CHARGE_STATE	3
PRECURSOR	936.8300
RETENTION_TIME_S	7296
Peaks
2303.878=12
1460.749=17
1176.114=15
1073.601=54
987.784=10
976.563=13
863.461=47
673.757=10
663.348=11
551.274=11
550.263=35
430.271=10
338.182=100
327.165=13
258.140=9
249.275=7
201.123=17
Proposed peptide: SIGSLPC(cam)LEHVSLLNN(deam)PLSIIPDYR [possible, 45%] / SIGSLPC(cam)LEHVSLLN(deam)NPLSIIPDYR [possible, 45%]
Localization is not certain.
Species: Homo sapiens | Neutral mass: 2807.468 Da
Ion assignments (first sequence): y2 (338.182); y9 (1073.601); y7 (863.461); y4 (550.263); b2 (201.123); y20++ (1176.114); b4-H2O (327.165); y8 (976.563); y5 (663.348); b3 (258.140)

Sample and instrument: The biological source of the sample is Homo sapiens. Sample details: material: cultured cells; fraction: HILIC fraction 8. The proteins had been digested by trypsin. For these spectra the fragmentation method was HCD.